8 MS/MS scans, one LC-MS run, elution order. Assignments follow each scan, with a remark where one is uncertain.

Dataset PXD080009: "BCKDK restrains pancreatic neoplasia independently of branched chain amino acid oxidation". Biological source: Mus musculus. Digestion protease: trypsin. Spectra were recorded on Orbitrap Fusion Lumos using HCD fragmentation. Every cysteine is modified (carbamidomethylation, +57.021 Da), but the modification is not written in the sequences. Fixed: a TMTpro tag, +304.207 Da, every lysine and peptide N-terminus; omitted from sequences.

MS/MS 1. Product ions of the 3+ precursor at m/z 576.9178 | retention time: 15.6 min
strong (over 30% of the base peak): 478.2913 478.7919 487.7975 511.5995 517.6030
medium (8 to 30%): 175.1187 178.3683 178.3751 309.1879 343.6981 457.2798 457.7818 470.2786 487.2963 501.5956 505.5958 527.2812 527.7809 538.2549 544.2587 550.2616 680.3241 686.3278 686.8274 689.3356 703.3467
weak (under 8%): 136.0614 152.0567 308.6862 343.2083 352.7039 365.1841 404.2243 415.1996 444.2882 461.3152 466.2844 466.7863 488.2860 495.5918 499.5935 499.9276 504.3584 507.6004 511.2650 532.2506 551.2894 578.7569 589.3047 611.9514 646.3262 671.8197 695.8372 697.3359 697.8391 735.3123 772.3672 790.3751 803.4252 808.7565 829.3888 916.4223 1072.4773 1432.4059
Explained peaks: y1 +R at 175.1187; y4 +TGA at 404.2243; y7 +GGA at 589.3047; y8 +G at 646.3262; y9 +G at 703.3467; b1 +R at 461.3152; y10-H3PO4 at 772.3672; y11-H3PO4 at 829.3888; y11-H3PO4 2+ at 415.1996; y12-H3PO4 at 916.4223; b3-H2O at 697.3359; b3-H3PO4 2+ at 309.1879; b4-H3PO4 2+ at 352.7039; b10-H3PO4 2+ at 578.7569; p-H3PO4 3+ at 544.2587
Candidate: RSS(ph)SGS(ph)GGGGATGAR
Confidence in the match: likely, 65%
Competing matches: RS(ph)SSGS(ph)GGGGATGAR, unlikely, 35%

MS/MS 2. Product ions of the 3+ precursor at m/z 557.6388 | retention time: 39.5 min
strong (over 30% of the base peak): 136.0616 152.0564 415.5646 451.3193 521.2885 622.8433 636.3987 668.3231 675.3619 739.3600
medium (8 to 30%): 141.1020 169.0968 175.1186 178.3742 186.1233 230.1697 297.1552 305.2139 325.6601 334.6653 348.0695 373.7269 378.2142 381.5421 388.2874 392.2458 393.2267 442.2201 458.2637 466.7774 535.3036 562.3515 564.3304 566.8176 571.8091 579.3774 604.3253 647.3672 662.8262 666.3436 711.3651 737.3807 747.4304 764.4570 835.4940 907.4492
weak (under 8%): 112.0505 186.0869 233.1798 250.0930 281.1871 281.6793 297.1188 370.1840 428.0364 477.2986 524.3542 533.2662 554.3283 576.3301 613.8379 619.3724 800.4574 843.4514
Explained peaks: y1 +K at 451.3193; y2 +Q at 579.3774; y3 +G at 636.3987; y4 +Q at 764.4570; y5 +A at 835.4940; y6 2+ +P at 466.7774; b1 +S at 392.2458; b2 +E at 521.2885; b3 +M(ox) at 668.3231; b4 +A at 739.3600; b6 +PA at 907.4492; y2-NH3 at 562.3515; y2-NH3 2+ at 281.6793; y3-NH3 at 619.3724; y4-NH3 at 747.4304; y6-NH3 2+ at 458.2637; b3-CH4SO at 604.3253; b4-CH4SO at 675.3619; b6-CH4SO at 843.4514; a4 at 711.3651; int AP-CO at 141.1020; int AP at 169.0968; int QG at 186.0869; int PAQ at 297.1552; whole tag at 305.2139
Candidate: SEM(ox)APAQGQK
Confidence in the match: confident, 99%
Competing matches: none close

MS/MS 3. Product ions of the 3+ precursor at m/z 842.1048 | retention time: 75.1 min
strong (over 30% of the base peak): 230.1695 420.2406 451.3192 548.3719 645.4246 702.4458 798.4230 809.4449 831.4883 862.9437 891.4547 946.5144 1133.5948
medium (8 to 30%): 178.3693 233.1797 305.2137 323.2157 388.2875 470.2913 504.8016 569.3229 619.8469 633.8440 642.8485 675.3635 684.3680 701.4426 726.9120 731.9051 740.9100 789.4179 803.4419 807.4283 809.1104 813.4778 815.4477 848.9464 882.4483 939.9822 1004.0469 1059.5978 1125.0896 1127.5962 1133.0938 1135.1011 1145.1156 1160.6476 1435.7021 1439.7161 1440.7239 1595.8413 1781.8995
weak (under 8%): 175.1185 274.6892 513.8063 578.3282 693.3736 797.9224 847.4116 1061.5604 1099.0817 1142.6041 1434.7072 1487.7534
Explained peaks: y1 +K at 451.3192; y2 +P at 548.3719; y2 2+ at 274.6892; y3 +P at 645.4246; y3 2+ at 323.2157; y4 +G at 702.4458; y5 +E at 831.4883; y6 +D at 946.5144; y7 +L at 1059.5978; y8 +T at 1160.6476; b1 +D at 420.2406; b3 2+ +SK at 470.2913; b9 2+ at 847.4116; y5-H2O at 813.4778; y11-H3PO4 at 1487.7534; y13-H3PO4 2+ at 1004.0469; b4-H3PO4 2+ at 504.8016; b5-H3PO4 2+ at 569.3229; b6-H3PO4 2+ at 633.8440; b7-H3PO4 2+ at 684.3680; b8-H3PO4 2+ at 740.9100; b9-H3PO4 at 1595.8413; b9-H3PO4 2+ at 798.4230; b10-H3PO4 2+ at 862.9437; b11-H3PO4 at 1781.8995; b11-H3PO4 2+ at 891.4547; b12-H3PO4 2+ at 939.9822; p-H3PO4 3+ at 809.4449; whole tag at 305.2137
Candidate: DSKS(ph)EETLDEGPPK
Confidence in the match: probable, 95%
Competing matches: none close

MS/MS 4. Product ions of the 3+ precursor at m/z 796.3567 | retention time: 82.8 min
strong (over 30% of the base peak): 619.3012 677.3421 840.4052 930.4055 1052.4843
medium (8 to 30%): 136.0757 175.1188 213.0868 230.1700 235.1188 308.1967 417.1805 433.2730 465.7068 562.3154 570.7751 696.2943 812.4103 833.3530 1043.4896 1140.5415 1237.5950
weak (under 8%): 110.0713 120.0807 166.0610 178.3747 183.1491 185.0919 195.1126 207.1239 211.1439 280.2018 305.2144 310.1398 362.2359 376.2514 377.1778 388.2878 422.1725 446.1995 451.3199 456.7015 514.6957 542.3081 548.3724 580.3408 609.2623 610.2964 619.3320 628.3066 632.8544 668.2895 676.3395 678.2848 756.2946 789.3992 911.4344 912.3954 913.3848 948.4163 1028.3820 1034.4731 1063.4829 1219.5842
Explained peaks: y1 +R at 175.1188; y3 +SD at 377.1778; y8 at 1028.3820; y8 2+ at 514.6957; y11 2+ +PPL at 668.2895; b1 +G at 362.2359; b2 +A at 433.2730; b3 +E at 562.3154; b4 +D at 677.3421; b5 +Y at 840.4052; b7 +PD at 1052.4843; y4-H3PO4 at 446.1995; y5-H3PO4 at 609.2623; y6-H3PO4 at 696.2943; y7-H3PO4 at 833.3530; y7-H3PO4 2+ at 417.1805; y8-H3PO4 at 930.4055; y8-H3PO4 2+ at 465.7068; y9-H3PO4 at 1043.4896; y10-H3PO4 at 1140.5415; y10-H3PO4 2+ at 570.7751; y11-H3PO4 at 1237.5950; y11-H3PO4 2+ at 619.3012; b7-H2O at 1034.4731; a5 at 812.4103; int PL-CO at 183.1491; int PD-CO at 185.0919; int PP at 195.1126; int PH-CO at 207.1239; int PL at 211.1439; int PD at 213.0868; int PH at 235.1188; int PPL at 308.1967; int PDP at 310.1398; int PPLPH at 542.3081; imm. H at 110.0713; imm. Y at 136.0757; whole tag at 305.2144
Candidate: GAEDYPDPPLPHSYS(ph)SDR
Confidence in the match: probable, 90%
Competing matches: GAEDYPDPPLPHSYSS(ph)DR, unlikely, 5%

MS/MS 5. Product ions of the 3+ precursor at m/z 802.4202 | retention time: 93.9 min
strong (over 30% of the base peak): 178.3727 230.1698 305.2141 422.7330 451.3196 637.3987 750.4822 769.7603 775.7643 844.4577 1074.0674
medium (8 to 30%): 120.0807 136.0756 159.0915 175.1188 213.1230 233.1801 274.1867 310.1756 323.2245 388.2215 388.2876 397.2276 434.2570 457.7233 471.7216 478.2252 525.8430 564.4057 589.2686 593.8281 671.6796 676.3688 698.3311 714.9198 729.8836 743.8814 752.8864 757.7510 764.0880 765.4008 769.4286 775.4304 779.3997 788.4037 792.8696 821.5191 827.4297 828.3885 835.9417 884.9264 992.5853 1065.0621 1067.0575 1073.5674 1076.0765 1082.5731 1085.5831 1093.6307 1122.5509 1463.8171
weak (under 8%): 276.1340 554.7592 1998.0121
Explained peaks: y1 +K at 451.3196; y2 +W at 637.3987; y3 +L at 750.4822; y4 +A at 821.5191; y6 +GN at 992.5853; y7 +T at 1093.6307; y11 at 1463.8171; b1 +E at 434.2570; b4 +NAR at 775.4304; b4 2+ at 388.2215; b5 2+ +S(ph) at 471.7216; b12 2+ at 792.8696; b13 2+ +A at 828.3885; b14 2+ +L at 884.9264; b5-H3PO4 at 844.4577; b5-H3PO4 2+ at 422.7330; b7-H2O 2+ at 554.7592; b10-H2O 2+ at 698.3311; b12-H3PO4 2+ at 743.8814; b13-H3PO4 2+ at 779.3997; b14-H3PO4 2+ at 835.9417; p-H3PO4 3+ at 769.7603; imm. W at 159.0915; whole tag at 305.2141
Candidate: ENARS(ph)PSSVTGNALWK
Confidence in the match: confident, 99%
Competing matches: none close

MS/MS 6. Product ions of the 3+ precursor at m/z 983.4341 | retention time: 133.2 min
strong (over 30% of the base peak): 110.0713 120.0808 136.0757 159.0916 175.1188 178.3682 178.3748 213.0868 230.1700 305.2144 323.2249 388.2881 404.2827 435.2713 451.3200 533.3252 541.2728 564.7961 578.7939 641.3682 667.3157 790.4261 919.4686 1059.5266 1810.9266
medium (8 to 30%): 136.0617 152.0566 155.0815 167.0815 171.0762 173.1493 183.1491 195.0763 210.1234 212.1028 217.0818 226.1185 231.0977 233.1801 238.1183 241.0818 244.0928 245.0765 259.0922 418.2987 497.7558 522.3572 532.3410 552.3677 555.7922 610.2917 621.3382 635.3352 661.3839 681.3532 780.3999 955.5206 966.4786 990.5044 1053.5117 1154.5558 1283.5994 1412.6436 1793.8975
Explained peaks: y1 +R at 175.1188; y5 at 541.2728; b1 +V at 404.2827; b2 +E at 533.3252; b3 +Q at 661.3839; b4 +E at 790.4261; b5 +E at 919.4686; b6 +A at 990.5044; y6-H3PO4 at 610.2917; y7-H3PO4 at 667.3157; y8-H3PO4 at 780.3999; y9-H3PO4 at 966.4786; y10-H3PO4 at 1053.5117; y11-H3PO4 at 1154.5558; y12-H3PO4 at 1283.5994; y13-H3PO4 at 1412.6436; b7-H3PO4 at 1059.5266; imm. W at 159.0916; whole tag at 305.2144
Candidate: VEQEEAS(ph)PLAEETSWLGS(ph)PGPDR
Confidence in the match: confident, 99%
Competing matches: none close

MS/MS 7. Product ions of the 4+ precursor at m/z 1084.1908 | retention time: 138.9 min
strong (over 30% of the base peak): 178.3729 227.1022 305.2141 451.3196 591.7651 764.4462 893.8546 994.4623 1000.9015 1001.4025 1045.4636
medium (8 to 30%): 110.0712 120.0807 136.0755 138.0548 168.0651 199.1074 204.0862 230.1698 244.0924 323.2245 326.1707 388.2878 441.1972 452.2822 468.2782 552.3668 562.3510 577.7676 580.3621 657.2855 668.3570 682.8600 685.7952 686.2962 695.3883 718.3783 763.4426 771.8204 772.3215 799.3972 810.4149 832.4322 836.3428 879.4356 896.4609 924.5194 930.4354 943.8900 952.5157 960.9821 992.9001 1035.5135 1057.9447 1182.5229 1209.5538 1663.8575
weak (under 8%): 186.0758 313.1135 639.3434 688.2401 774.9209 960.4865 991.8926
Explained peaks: y1 +K at 451.3196; y2 +E at 580.3621; y3 +D at 695.3883; y4 +D at 810.4149; b1 +F at 452.2822; b3 +SE at 668.3570; b4 +M at 799.3972; b5 +M at 930.4354; b6 +D at 1045.4636; b7 +H at 1182.5229; b7 2+ at 591.7651; b8 2+ +M at 657.2855; b9 2+ +G at 685.7952; b11 2+ +GD at 771.8204; b12 2+ +E at 836.3428; b13 2+ +D at 893.8546; b15 2+ +VD at 1000.9015; y2-H2O at 562.3510; y5-H3PO4 at 879.4356; y6-H3PO4 at 994.4623; y8-H3PO4 at 1209.5538; b15-H2O 2+ at 991.8926; int PE-CO at 199.1074; int PE at 227.1022; int QD at 244.0924; int DLP at 326.1707; int PEVD at 441.1972; imm. H at 110.0712; imm. F at 120.0807; whole tag at 305.2141; b9 2+ M+1 at 686.2962; b11 2+ M+1 at 772.3215; b15 2+ M+1 at 1001.4025
Candidate: FSEMMDHMGGDEDVDLPEVDGADDDSQDS(ph)DDEK
Confidence in the match: probable, 95%
Competing matches: none close

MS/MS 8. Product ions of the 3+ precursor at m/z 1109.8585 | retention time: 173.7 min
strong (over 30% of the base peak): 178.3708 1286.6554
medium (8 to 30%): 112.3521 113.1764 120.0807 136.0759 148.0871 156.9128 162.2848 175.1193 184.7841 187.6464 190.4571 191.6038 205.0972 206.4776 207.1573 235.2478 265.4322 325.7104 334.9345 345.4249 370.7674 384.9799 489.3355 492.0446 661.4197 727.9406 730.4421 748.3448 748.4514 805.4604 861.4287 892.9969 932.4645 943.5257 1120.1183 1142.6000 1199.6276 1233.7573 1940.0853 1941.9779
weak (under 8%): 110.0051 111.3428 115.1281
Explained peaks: y1 +R at 175.1193; y6 at 748.3448; y7 +L at 861.4287; y8 +A at 932.4645; y10 +PL at 1142.6000; y11 +G at 1199.6276; y12 +S at 1286.6554; b2 +AL at 489.3355; b4 +TA at 661.4197; b5 +S at 748.4514; b5-H2O at 730.4421; imm. F at 120.0807; imm. Y at 136.0759
Candidate: ALTASPAYS(ph)EDFEQFSGPLALEESLDR
Confidence in the match: possible, 50%
Competing matches: ALTASPAY(ph)SEDFEQFSGPLALEESLDR, unlikely, 30%; ALTAS(ph)PAYSEDFEQFSGPLALEESLDR, unlikely, 10%